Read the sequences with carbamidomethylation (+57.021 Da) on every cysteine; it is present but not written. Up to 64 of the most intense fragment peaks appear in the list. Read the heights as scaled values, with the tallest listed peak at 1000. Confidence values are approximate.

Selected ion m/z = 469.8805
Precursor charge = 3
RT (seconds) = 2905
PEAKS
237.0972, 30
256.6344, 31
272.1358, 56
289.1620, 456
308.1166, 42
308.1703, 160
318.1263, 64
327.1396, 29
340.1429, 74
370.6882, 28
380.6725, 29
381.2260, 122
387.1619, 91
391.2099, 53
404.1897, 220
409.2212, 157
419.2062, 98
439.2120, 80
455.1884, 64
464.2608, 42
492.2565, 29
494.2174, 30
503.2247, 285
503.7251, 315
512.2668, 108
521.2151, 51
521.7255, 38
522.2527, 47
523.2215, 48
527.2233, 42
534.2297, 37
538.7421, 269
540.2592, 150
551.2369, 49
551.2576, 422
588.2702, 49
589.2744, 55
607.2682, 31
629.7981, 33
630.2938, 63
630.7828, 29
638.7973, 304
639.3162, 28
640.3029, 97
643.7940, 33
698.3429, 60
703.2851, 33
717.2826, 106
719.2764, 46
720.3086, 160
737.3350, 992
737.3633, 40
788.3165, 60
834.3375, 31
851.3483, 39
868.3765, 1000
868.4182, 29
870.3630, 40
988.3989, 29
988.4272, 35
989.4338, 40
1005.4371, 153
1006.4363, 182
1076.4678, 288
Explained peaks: 289.1620 = y(2), 404.1897 = y(3), 551.2576 = y(4), 737.3350 = y(5), 868.3765 = y(6), 1005.4371 = y(7), 503.2247 = y(7)²⁺, 1076.4678 = y(8), 538.7421 = y(8)²⁺, 588.2702 = y(9)²⁺, 638.7973 = y(10)²⁺, 540.2592 = b(5), 272.1358 = y(2)-NH3, 387.1619 = y(3)-NH3, 534.2297 = y(4)-NH3, 720.3086 = y(5)-NH3, 851.3483 = y(6)-NH3, 988.3989 = y(7)-NH3, 494.2174 = y(7)-H2O²⁺, 629.7981 = y(10)-H2O²⁺, 522.2527 = b(5)-H2O, 551.2369 = b(9)-H2O²⁺, 512.2668 = a(5), 308.1703 = int. VAH, 318.1263 = int. MW, 340.1429 = int. AHM, 409.2212 = int. TVAH, 439.2120 = int. VAHM, 455.1884 = int. HMW, 503.7251 = y(7)²⁺ isotope, 1006.4363 = y(7) isotope
Suggested sequence: MTVAHMWFDNR
ID confidence: 0.99
Modified residues: none | Calculated monoisotopic mass: 1406.6224 Da | Precursor error: -1.9 ppm | Explained intensity: 80% | Measured neutral mass: 1406.620 Da | Order taken from the database: N10-R11

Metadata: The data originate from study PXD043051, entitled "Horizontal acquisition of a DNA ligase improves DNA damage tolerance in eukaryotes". The sample analysed here came from Adineta vaga. Sample conditions: material: whole animal soluble protein extract. The digestion used trypsin. Measured on timsTOF Pro.